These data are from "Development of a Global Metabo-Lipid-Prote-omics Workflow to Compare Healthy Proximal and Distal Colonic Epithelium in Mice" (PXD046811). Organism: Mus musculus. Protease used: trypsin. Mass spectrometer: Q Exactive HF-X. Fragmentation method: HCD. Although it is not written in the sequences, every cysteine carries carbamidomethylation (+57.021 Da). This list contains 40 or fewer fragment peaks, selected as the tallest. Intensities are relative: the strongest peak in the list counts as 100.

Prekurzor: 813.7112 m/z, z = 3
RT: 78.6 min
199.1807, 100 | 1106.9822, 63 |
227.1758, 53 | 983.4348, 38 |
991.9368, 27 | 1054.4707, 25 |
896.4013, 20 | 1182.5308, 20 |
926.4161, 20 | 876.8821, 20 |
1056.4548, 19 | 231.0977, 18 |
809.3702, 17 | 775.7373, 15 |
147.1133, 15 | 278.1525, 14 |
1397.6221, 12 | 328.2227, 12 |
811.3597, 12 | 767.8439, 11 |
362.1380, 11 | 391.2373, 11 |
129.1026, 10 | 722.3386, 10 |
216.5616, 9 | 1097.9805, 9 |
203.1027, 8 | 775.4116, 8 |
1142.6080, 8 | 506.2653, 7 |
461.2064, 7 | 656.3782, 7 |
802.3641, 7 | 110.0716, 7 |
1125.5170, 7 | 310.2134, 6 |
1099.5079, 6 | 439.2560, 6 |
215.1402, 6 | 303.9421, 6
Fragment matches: 147.1133 y(1) | 278.1525 y(2) | 391.2373 y(3) | 506.2653 y(4) | 722.3386 y(6) | 809.3702 y(7) | 896.4013 y(8) | 983.4348 y(9) | 1054.4707 y(10) | 1125.5170 y(11) | 1182.5308 y(12) | 1397.6221 y(14) | 767.8439 y(15)^2+ | 811.3597 y(16)^2+ | 876.8821 y(17)^2+ | 926.4161 y(18)^2+ | 991.9368 y(19)^2+ | 1056.4548 y(20)^2+ | 1106.9822 y(21)^2+ | 227.1758 b(2) | 328.2227 b(3) | 129.1026 y(1)-18 | 1097.9805 y(21)-18^2+ | 310.2134 b(3)-18 | 439.2560 b(4)-18 | 199.1807 a(2) | 203.1027 int(TE-28) | 215.1402 int(LT) | 231.0977 int(TE) | 362.1380 int(TEM) | 461.2064 int(TEMV) | 110.0716 imm. H
Call: LLTEMVMSHSQGAASSSSEDLMK
Probability: 0.99
Modifications: none | Calculated mass: 2438.1127 Da | Precursor mass error: -0.4 ppm | Explained intensity: 90% | Cleavages seen: 19 of 22 | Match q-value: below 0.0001 | Species: Mus musculus | Measured neutral mass: 2438.112 Da